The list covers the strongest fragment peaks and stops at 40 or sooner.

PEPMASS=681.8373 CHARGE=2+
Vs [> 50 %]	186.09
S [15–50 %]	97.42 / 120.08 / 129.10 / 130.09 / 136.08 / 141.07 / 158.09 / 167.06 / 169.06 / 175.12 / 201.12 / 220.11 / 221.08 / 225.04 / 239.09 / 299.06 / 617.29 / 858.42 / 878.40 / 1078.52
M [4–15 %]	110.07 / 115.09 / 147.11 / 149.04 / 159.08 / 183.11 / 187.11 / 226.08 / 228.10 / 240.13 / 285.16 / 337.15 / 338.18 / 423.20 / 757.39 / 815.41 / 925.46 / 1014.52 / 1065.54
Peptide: ANVSINNENLM[Oxidation]K (0.90)
Molecular formula: C55H95N17O21S
Monoisotopic mass: 1361.6609 Da
Error: -0.6 ppm
Intensity explained: 33%
Backbone bonds with an ion: 4 of 11
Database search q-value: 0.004
Source protein: DNA-directed RNA polymerase I subunit RPA2 (Polr1b, P70700)
Position in protein: 407-418
Organism: Mus musculus
Assignments: y1-H2O = 129.10, y1-NH3 = 130.09, y1 = 147.11, a2 = 158.09, b2-NH3 = 169.06, b2 = 186.09, b3 = 285.16, y7 = 878.40, y9-CH4SO = 1014.52, y9 = 1078.52

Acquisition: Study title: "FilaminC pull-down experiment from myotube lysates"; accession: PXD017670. The study's record names Homo sapiens and Mus musculus. Recorded for this sample: strain: C2 myotubes; material: myotube lysate pull-down eluate (gel band). Digested with trypsin. These spectra were measured on Q Exactive. Fragments with a clear isotope pattern were recalculated as singly charged ions.